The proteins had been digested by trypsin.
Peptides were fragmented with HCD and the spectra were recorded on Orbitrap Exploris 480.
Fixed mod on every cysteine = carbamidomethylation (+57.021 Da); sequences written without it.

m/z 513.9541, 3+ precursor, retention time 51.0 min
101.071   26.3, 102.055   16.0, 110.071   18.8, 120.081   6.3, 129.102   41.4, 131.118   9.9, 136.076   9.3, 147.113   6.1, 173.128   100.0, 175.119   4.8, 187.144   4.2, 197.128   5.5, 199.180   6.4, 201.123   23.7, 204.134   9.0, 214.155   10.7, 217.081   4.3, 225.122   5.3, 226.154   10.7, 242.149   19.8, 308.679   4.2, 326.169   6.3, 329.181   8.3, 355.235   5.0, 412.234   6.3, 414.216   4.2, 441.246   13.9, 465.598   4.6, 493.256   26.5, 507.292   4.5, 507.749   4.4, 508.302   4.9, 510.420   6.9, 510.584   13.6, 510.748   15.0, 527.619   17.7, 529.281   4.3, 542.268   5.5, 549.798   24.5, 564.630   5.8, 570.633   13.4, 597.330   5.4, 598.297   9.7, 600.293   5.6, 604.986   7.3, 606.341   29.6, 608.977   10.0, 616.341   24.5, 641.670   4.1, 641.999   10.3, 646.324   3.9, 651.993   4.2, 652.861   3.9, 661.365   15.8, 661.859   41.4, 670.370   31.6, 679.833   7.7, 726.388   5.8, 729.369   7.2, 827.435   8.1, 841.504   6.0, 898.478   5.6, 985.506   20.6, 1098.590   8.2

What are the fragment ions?
mz,ion
147.11,y1 +K
204.13,y2 +G
412.23,y4 +AH
598.30,y6 +AD
726.39,y7 +K
827.44,y8 +T
898.48,y9 +A
985.51,y10 +S
493.26,y10++
1098.59,y11 +I
549.80,y11++
606.34,y12++ +L
670.37,y13++ +Q
201.12,b2 +SL
329.18,b3 +Q
129.10,y1-H2O
597.33,y12-H2O++
661.37,y13-H2O++
661.86,y13-NH3++
173.13,a2
214.16,internal-LQ-CO
242.15,internal-LQ
355.24,internal-LQL
101.07,imm. Q
110.07,imm. H

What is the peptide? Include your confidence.
SLQLISATKADAHGK
Certainty: 99%

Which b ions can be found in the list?
b2 and b3.

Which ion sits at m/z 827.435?
Ion: y8. m/z: 827.435. Corresponds to the last 8 residues (TKADAHGK), charge 1+.

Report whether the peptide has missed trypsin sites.
1, namely after K9.

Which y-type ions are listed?
y1, y2, y4, y6, y7, y8, y9, y10, y11, y12 and y13.